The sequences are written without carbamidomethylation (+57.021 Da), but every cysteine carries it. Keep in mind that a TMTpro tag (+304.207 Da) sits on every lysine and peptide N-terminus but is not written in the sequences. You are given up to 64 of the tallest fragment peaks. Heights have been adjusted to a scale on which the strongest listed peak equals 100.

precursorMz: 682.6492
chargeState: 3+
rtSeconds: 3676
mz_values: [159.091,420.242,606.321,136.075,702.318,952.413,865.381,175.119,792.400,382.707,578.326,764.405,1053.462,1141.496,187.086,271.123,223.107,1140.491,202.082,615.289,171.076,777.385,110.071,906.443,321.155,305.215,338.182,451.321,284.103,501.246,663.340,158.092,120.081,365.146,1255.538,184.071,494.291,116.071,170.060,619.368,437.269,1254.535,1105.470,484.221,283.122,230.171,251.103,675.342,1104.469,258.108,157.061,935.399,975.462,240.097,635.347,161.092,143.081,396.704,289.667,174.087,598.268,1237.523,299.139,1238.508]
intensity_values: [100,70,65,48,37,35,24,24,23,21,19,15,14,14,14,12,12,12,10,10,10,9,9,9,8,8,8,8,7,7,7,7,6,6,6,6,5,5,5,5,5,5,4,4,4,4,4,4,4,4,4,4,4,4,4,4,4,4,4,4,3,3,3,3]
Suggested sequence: DWWNSTSYSNYYR - 0.99
Modified residues: only the fixed ones
Chemical formula: C88[13C]7H125N21[15N]2O28
Monoisotopic mass: 2044.9240 Da
Taxon: Homo sapiens
Order not shown by the fragments: none
Peak assignments: 136.075 is Y immonium; 158.092 is y1-NH3; 159.091 is W immonium; 174.087 is internal NS-CO; 175.119 is y1; 184.071 is internal NS-H2O; 202.082 is internal NS; 223.107 is internal SY-CO; 251.103 is internal SY; 305.215 is whole tag; 321.155 is y2-NH3; 338.182 is y2; 365.146 is internal YSN; 420.242 is b1; 484.221 is y3-NH3; 501.246 is y3; 578.326 is a2; 598.268 is y4-NH3; 606.321 is b2; 615.289 is y4; 702.318 is y5; 764.405 is a3; 792.400 is b3; 865.381 is y6; 906.443 is b4; 952.413 is y7; 975.462 is b5-H2O; 1053.462 is y8; 1140.491 is y9; 1141.496 is y9 isotope; 1237.523 is y10-NH3; 1254.535 is y10; 1255.538 is y10 isotope

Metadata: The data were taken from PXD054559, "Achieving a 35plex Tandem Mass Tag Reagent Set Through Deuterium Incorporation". The sample analysed here came from Homo sapiens. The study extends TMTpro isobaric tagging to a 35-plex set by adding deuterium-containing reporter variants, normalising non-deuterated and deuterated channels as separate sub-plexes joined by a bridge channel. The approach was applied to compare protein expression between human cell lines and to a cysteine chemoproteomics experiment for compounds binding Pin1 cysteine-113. Recorded for this sample: material: cells. Protein cleavage by trypsin. These are HCD spectra.